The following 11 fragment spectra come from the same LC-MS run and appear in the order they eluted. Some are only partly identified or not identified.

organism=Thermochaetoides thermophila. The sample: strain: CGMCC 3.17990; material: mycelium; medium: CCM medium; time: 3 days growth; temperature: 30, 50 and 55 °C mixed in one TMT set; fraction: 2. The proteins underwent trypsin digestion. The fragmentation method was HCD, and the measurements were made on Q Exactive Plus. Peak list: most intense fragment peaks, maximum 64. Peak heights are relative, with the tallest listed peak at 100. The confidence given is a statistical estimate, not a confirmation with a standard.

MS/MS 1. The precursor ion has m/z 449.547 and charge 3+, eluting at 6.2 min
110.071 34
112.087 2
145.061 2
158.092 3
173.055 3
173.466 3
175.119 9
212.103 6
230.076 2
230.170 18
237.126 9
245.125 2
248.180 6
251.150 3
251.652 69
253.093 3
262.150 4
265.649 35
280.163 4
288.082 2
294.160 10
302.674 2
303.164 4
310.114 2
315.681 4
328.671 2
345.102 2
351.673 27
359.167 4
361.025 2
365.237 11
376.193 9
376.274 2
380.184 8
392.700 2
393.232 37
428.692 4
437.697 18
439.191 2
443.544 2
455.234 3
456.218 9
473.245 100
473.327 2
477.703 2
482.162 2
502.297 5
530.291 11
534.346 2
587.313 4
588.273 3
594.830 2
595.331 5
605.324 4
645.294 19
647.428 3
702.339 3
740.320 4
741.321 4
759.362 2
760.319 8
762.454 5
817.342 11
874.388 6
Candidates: {"[TMT6plex]-YHGN[Deamidated]GDPNSR": "very strong, 99%"}
Intensity explained: 76% | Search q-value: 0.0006 | Source protein: Lactose permease-like protein (CTHT_0055680, G0SC27) | Stretches of unproven order: none
Fragment annotation:
  473.245 y4
  393.232 b1
  265.649 b2(2+)
  110.071 Imm-H
  351.673 b4(2+)
  645.294 y6
  230.170 whole tag
  437.697 b6(2+)
  365.237 a1
  530.291 b2
  817.342 y8
  294.160 b3(2+)
  456.218 y4-17
  237.126 y4(2+)
  376.193 y3
  175.119 y1
  380.184 b5(2+)
  760.319 y7
  874.388 b6
  212.103 int PN
  502.297 a2
  587.313 b3
  428.692 b6-18(2+)
  359.167 y3-17
  262.150 y2
  173.055 int GN[Deamidated]
  158.092 y1-17
  588.273 y5
  455.234 y4-18
  702.339 b4
  112.087 Imm-R-17
  345.102 int GN[Deamidated]GD
  288.082 int N[Deamidated]GD
  310.114 int HGN[Deamidated]
  443.544 precursor-18(3+)
  759.362 b5
  145.061 int GN[Deamidated]-28
  477.703 y9(2+)
  230.076 int GN[Deamidated]G
  245.125 y2-17

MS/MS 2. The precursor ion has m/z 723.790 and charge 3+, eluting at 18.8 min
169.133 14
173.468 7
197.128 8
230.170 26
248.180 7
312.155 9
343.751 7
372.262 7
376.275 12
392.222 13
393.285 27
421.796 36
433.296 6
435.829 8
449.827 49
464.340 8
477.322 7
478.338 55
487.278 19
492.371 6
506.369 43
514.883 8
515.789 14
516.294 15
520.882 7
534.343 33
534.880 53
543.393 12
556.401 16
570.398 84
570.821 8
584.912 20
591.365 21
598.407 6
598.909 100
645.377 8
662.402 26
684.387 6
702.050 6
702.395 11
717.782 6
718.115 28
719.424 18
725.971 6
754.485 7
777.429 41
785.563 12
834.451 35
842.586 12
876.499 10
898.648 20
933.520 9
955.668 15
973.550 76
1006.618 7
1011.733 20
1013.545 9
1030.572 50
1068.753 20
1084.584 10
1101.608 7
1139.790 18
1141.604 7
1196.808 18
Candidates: {"[TMT6plex]-K[TMT6plex]VVIIQPVD[Carbamidomethyl]QGTK[TMT6plex]": "weak, 45%"}
Fragment annotation:
  570.398 b6(2+)
  1030.572 y7
  449.827 b4(2+)
  506.369 b5(2+)
  834.451 y5
  534.343 y3
  718.115 precursor-17(3+)
  393.285 b3(2+)
  662.402 y4
  230.170 whole tag
  1011.733 b5
  898.648 b4
  1139.790 b6
  516.294 y7(2+) M+1
  169.133 int PV-28
  515.789 y7(2+)
  376.275 y1
  785.563 b3
  933.520 y6
  1013.545 y7-17
  645.377 y4-17
  197.128 int PV
  754.485 b9(2+)
  477.322 y2
  1141.604 y8-17
  343.751 b2(2+)
  717.782 precursor-18(3+)
  684.387 y10-17(2+)

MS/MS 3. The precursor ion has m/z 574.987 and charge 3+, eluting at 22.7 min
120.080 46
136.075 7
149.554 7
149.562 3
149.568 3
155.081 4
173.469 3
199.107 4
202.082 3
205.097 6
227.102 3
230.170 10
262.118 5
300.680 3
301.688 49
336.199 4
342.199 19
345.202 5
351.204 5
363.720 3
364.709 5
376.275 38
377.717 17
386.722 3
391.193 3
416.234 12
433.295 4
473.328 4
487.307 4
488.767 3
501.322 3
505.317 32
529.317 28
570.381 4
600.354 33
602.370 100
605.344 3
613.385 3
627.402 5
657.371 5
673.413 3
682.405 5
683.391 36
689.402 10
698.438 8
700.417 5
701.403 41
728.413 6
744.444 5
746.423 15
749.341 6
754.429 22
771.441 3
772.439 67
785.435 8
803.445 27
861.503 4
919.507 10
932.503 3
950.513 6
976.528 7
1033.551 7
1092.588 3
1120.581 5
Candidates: {"[TMT6plex]-DAIATAFGGSPEK[TMT6plex] picked at isotope +1": "very strong, 99%"}
Intensity explained: 82% | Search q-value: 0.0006 | Source protein: Nucleoporin NUP37 (NUP37, G0S2X1) | Stretches of unproven order: D1-A2
Fragment annotation:
  602.370 y3
  772.439 b6
  301.688 y3(2+)
  120.080 Imm-F
  701.403 b5
  376.275 y1
  683.391 b5-18
  600.354 b4
  505.317 y2
  529.317 b3
  803.445 y6
  754.429 b6-18
  746.423 y5
  416.234 b2
  230.170 whole tag
  689.402 y4
  919.507 b7
  785.435 y6-18
  976.528 b8
  1033.551 b9
  205.097 int FG
  728.413 y5-18
  950.513 y7
  744.444 a6
  1120.581 b10
  364.709 y5-18(2+)
  262.118 int FGG
  199.107 int PE-28
  336.199 y4-18(2+)
  487.307 y2-18
  202.082 int GGS
  227.102 int PE
  501.322 a3
  932.503 y7-18
  1092.588 a10

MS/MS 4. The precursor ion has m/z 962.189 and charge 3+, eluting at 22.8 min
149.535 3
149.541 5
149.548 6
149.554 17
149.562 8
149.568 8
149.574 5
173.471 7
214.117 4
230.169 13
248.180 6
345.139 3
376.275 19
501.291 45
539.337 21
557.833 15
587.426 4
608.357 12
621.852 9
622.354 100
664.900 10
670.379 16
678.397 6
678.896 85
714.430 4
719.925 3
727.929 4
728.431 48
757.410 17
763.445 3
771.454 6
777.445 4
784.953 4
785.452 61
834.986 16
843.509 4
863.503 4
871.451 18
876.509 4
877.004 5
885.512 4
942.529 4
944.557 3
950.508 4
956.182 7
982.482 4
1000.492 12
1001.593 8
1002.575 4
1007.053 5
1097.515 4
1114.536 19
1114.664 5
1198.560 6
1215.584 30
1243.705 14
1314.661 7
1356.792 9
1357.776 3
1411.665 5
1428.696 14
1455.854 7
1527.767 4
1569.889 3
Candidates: {"[TMT6plex]-K[TMT6plex]GQNDLELVNVTNENSMYK[TMT6plex] picked at isotope +1": "very strong, 99%"}
Intensity explained: 81% | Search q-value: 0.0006 | Source protein: Clathrin heavy chain (CTHT_0072960, G0SHQ1) | Stretches of unproven order: G2-D5
Fragment annotation:
  622.354 b7(2+)
  678.896 b8(2+)
  785.452 b10(2+)
  728.431 b9(2+)
  501.291 b5(2+)
  1215.584 y8
  539.337 y2
  376.275 y1
  1114.536 y7
  871.451 y5
  757.410 y4
  670.379 y3
  834.986 b11(2+)
  557.833 b6(2+)
  1243.705 b7
  1428.696 y10
  230.169 whole tag
  1000.492 y6
  1356.792 b8
  1455.854 b9
  1314.661 y9
  956.182 precursor-17(3+)
  1198.560 y8-17
  877.004 b12-17(2+)
  1007.053 b14(2+)
  1114.664 b6
  1411.665 y10-17
  942.529 b13(2+)
  885.512 b12(2+)
  587.426 b1
  876.509 b12-18(2+)
  1097.515 y7-17
  214.117 int VN
  982.482 y6-18
  1527.767 y11
  1569.889 b10
  345.139 int TNE

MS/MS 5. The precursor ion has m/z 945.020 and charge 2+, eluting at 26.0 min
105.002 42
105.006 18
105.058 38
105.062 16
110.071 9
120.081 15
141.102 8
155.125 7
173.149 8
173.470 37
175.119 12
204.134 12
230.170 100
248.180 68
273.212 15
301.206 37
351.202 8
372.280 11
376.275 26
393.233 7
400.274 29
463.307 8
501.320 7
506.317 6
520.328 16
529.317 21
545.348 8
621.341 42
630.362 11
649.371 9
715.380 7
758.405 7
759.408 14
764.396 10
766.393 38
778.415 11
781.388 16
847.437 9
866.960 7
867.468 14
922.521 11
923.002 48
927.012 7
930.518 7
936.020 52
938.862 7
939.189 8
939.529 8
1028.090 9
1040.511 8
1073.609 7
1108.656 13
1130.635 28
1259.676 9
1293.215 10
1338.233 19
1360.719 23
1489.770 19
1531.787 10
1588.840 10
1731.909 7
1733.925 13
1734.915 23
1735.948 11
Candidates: {"[TMT6plex]-AVETEGGFLLTGSK[TMT6plex] plus a sodium ion in place of a proton (+21.982 Da), site not determined": "strong, 90%"}
Source protein: Isovaleryl-CoA dehydrogenase-like protein (CTHT_0013310, G0S1E5)
Fragment annotation:
  230.170 whole tag
  936.020 precursor-18(2+)
  621.341 y10-18(2+)
  301.206 b1
  400.274 b2
  376.275 y1
  1360.719 y11
  529.317 b3
  1489.770 y12
  520.328 y3
  781.388 b5
  120.081 Imm-F
  273.212 a1
  1108.656 y9
  630.362 b4
  372.280 a2
  1588.840 y13
  1259.676 y10
  463.307 y2
  501.320 a3

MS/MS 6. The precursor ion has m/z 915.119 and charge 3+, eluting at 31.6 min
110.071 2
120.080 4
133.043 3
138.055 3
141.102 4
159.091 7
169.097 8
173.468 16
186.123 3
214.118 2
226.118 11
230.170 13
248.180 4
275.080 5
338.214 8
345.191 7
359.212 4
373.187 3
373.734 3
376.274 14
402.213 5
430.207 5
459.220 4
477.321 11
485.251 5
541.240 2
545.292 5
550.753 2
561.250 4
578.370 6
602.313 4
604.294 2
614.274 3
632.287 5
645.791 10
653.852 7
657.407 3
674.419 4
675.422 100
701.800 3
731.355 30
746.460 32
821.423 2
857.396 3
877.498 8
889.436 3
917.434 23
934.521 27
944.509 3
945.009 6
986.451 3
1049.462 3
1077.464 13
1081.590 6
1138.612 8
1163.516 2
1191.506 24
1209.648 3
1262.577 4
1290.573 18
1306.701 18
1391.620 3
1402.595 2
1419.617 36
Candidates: {"[TMT6plex]-EWGEWC[Carbamidomethyl]NVEP[Oxidation]AGFGMAPTTK[TMT6plex] picked at isotope +2": "strong, 90%"}
Intensity explained: 76% | Source protein: Glucanase (CTHT_0042000, G0SAE6) | Stretches of unproven order: none
Fragment annotation:
  675.422 y4
  1419.617 b9
  746.460 y5
  731.355 b4
  934.521 y7
  1191.506 b7
  917.434 b5
  1290.573 b8
  376.274 y1
  1077.464 b6
  230.170 whole tag
  477.321 y2
  338.214 y4(2+)
  1138.612 y9
  877.498 y6
  169.097 int AP
  159.091 Imm-W
  578.370 y3
  1081.590 y8
  275.080 int C[Carbamidomethyl]N
  545.292 b2
  359.212 b1
  1262.577 a8
  120.080 Imm-F
  602.313 b3
  141.102 int AP-28
  1049.462 a6
  133.043 Imm-C(cam)
  186.123 int NV-28
  1391.620 a9
  889.436 a5
  657.407 y4-18
  373.734 y5(2+)
  1209.648 y10
  1402.595 b9-17
  214.118 int NV
  1163.516 a7

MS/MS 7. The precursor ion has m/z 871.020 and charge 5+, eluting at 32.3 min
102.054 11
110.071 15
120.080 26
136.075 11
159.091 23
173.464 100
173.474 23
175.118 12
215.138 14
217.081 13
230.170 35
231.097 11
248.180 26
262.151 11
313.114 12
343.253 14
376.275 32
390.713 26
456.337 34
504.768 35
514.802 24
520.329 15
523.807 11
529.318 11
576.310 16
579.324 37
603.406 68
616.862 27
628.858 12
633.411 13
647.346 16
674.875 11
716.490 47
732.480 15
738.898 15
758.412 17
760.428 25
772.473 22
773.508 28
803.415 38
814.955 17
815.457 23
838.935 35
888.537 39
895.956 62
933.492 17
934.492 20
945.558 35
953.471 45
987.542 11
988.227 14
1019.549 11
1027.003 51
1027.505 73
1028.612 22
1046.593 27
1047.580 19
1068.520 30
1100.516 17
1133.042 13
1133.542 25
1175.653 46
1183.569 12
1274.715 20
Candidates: {"[TMT6plex]-IIFLGDGTEVLTDSDDTEM[Oxidation]FDNAEEDK[TMT6plex]DLASQVSR picked at isotope +1": "very strong, 99%"}
Intensity explained: 56% | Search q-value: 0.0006 | Source protein: Protein phosphatase 2C homolog 2 (CTHT_0050940, G0SD91) | Stretches of unproven order: T8-E9, L11-E18, E25-D26, K27-D28, S31-V33
Fragment annotation:
  1027.505 y16(2+) M+1
  603.406 b3
  895.956 y14(2+)
  1027.003 y16(2+)
  716.490 b4
  1175.653 b9
  953.471 y15(2+)
  888.537 b6
  803.415 y12(2+)
  230.170 whole tag
  838.935 y13(2+)
  945.558 b7
  456.337 b2
  1068.520 y17-64(2+)
  773.508 b5
  616.862 y9(2+)
  120.080 Imm-F
  760.428 y7
  1274.715 b10
  1100.516 y17(2+)
  576.310 y5
  647.346 y6
  738.898 y11(2+)
  215.138 int LT
  343.253 b1
  217.081 int TD
  175.118 y1
  102.054 Imm-E
  231.097 int TE
  262.151 y2

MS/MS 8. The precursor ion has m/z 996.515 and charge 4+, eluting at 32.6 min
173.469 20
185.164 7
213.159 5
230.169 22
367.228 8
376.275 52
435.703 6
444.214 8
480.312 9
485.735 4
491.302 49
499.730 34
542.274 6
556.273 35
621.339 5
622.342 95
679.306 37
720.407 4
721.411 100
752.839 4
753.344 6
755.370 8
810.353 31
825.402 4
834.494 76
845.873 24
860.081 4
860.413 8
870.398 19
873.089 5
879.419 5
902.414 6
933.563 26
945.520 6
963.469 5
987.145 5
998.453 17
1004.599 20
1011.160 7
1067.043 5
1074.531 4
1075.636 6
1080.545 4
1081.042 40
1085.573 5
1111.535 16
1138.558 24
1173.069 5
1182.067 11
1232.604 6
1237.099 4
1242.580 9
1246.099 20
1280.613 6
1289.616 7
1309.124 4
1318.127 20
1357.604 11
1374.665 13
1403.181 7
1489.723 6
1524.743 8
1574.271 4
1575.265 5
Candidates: {"[TMT6plex]-HIC[Carbamidomethyl]DDQLMDFDALK[TMT6plex]DSQSGLGTAAVIVMDK[TMT6plex] picked at isotope +2": "very strong, 99%"}
Intensity explained: 89% | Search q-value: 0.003 | Source protein: NADH dehydrogenase [ubiquinone] flavoprotein 1, mitochondrial (CTHT_0040970, G0SA46) | Stretches of unproven order: C3-D4
Fragment annotation:
  721.411 y4
  622.342 y3
  834.494 y5
  376.275 y1
  491.302 y2
  1081.042 b14(2+)
  679.306 b9(2+)
  556.273 b7(2+)
  499.730 b6(2+)
  810.353 b11(2+)
  933.563 y6
  845.873 b12(2+)
  1138.558 b15(2+)
  230.169 whole tag
  1246.099 b17(2+)
  1318.127 b19(2+)
  1004.599 y7
  870.398 b5
  998.453 b6
  1111.535 b7
  1374.665 b20(2+)
  1182.067 b16(2+)
  1357.604 b9
  1242.580 b8
  480.312 b2
  1524.743 b24(2+)
  755.370 b4
  860.413 b18(3+) M+1
  367.228 b1
  185.164 int VI-28
  1289.616 b18(2+)
  1403.181 b21(2+)
  1280.613 b18-18(2+)
  1075.636 y8
  435.703 b5(2+)
  902.414 b13(2+)
  753.344 b10(2+) M+1
  213.159 int VI
  1173.069 b16-18(2+)
  752.839 b10(2+)
  1309.124 b19-18(2+)
  1574.271 b25(2+)
  1237.099 b17-18(2+)
  860.081 b18(3+)

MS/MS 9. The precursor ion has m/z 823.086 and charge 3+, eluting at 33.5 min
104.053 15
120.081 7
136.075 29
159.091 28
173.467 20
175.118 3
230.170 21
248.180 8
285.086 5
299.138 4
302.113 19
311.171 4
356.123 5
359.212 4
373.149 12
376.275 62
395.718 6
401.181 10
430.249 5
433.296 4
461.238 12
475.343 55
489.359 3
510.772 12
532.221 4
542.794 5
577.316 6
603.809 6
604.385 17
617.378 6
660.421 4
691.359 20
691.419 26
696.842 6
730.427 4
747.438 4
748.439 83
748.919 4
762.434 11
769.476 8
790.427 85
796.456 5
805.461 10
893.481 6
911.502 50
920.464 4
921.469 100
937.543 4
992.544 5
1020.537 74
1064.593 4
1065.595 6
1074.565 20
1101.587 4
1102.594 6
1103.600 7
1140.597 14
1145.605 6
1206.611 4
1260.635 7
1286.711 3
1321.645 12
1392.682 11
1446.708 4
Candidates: {"[TMT6plex]-EAFGGVMVWDAYYGSEVK[TMT6plex] picked at isotope +1": "very strong, 99%"}
Intensity explained: 80% | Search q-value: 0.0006 | Source protein: chitinase (CTHT_0012900, G0S1A4) | Stretches of unproven order: none
Fragment annotation:
  921.469 b7
  790.427 b6
  748.439 y5
  1020.537 b8
  376.275 y1
  475.343 y2
  911.502 y6
  136.075 Imm-Y
  159.091 Imm-W
  691.419 y4
  230.170 whole tag
  691.359 b5
  1074.565 y7
  302.113 int WD
  604.385 y3
  104.053 Imm-M
  373.149 int WDA
  1321.645 b10
  762.434 a6
  1392.682 b11
  401.181 int VWD
  120.081 Imm-F
  1260.635 y9
  1145.605 y8
  577.316 b3
  430.249 b2
  992.544 a8
  532.221 int MVWD
  1206.611 b9
  730.427 y5-18
  359.212 b1
  1446.708 y10

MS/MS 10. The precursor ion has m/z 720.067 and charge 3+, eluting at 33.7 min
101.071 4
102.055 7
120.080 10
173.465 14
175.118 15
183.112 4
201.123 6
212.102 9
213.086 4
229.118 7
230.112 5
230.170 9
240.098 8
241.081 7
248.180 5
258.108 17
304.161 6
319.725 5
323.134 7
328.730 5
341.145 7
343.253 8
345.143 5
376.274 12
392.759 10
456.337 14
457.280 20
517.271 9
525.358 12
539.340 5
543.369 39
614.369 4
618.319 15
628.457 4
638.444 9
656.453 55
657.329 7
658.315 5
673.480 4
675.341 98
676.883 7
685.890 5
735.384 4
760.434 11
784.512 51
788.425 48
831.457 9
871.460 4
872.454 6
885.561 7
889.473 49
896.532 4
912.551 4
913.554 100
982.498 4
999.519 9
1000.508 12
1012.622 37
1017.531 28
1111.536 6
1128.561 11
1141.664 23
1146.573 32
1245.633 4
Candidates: {"[TMT6plex]-LLSIQEVEQTLGTNVER": "very strong, 99%"}
Intensity explained: 82% | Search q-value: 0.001 | Source protein: P-type Na(+) transporter (CTHT_0030720, G0S451) | Stretches of unproven order: N14-V15
Fragment annotation:
  913.554 b6
  675.341 y6
  656.453 b4
  784.512 b5
  889.473 y8
  788.425 y7
  543.369 b3
  1012.622 b7
  1146.573 y10
  1017.531 y9
  1141.664 b8
  258.108 int QE
  175.118 y1
  618.319 y5
  456.337 b2
  1000.508 y9-17
  525.358 b3-18
  1128.561 y10-18
  517.271 y4
  638.444 b4-18
  230.170 whole tag
  999.519 y9-18
  212.102 int QT-18
  240.098 int QE-18
  343.253 b1
  885.561 a6
  102.055 Imm-E
  229.118 int EV
  657.329 y6-18
  304.161 y2
  872.454 y8-17
  201.123 int LS
  658.315 y6-17
  230.112 int QT
  101.071 Imm-Q
  628.457 a4
  1245.633 y11
  896.532 b6-17
  871.460 y8-18
  183.112 int LS-18

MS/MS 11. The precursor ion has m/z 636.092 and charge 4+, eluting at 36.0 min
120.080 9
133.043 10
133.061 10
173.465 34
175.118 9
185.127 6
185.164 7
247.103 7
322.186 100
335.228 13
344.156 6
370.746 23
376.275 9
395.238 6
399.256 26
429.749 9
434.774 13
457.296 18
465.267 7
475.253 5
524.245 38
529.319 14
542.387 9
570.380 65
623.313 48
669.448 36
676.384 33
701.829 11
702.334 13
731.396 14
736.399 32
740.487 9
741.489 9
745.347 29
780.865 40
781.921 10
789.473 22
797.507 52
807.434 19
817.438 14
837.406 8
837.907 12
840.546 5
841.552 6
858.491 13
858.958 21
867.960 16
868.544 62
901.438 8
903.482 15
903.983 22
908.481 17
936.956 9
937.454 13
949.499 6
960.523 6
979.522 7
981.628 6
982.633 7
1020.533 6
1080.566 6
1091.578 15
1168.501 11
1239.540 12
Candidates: {"[TMT6plex]-LNLVAGALASGGADTATALVSDFR with a sodium ion in place of a proton (+21.982 Da); the site is not settled": "strong, 90%"}
Source protein: Oligopeptide transporter protein (CTHT_0074600, G0SI59)
Fragment annotation:
  322.186 y2
  570.380 b3
  868.544 b7
  797.507 b6
  623.313 y5
  780.865 y16(2+)
  524.245 y4
  669.448 b4
  736.399 y6
  745.347 y15(2+)
  807.434 y7
  457.296 b2
  908.481 y8
  937.454 y20(2+) M+1
  702.334 y14(2+) M+1
  837.907 y17(2+) M+1
  701.829 y14(2+)
  175.118 y1
  936.956 y20(2+)
  740.487 b5
  120.080 Imm-F
  542.387 a3
  901.438 y19(2+)
  837.406 y17(2+)
  979.522 y9
  982.633 b8 M+1
  981.628 b8
  1080.566 y10
  185.127 int AL
  840.546 a7